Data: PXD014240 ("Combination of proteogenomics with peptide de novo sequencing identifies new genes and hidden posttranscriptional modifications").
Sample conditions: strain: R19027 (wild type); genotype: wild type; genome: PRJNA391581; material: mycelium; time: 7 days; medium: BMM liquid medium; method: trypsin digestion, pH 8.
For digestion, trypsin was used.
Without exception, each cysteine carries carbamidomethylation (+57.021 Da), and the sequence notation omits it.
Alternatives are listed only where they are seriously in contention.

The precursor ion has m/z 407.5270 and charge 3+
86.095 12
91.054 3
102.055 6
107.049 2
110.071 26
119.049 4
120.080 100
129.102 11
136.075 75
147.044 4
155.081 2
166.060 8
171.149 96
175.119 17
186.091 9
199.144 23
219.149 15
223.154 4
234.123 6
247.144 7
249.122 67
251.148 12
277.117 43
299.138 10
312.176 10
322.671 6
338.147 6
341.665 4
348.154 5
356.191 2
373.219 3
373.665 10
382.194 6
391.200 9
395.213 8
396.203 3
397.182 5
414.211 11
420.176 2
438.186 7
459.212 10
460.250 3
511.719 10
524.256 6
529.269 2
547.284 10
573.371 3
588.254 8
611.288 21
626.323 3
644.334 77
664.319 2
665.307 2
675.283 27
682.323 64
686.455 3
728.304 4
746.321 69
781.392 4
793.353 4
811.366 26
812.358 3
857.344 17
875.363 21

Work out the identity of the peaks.
y1 +R 175.119
y2 +H 312.176
y3 +M[+15.9949] 459.212
y4 +E 588.254
y5 +S 675.283
y5^2 338.147
y6 +A 746.321
y6^2 373.665
y7 +E 875.363
y7^2 438.186
y8^2 +F 511.719
b2 +VV 199.144
y3-64 395.213
y4-64 524.256
y5-64 611.288
y6-64 682.323
y6-64^2 341.665
y7-64 811.366
a2 171.149
int. VF-28 219.149
int. VF 247.144
int. FE-28 249.122
int. FE 277.117
int. FEA 348.154
Imm-E 102.055
Imm-H 110.071
Imm-F 120.080

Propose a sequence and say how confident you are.
VVFEASEM[+15.9949]HR
Match confidence: 90%
Other candidates: n/a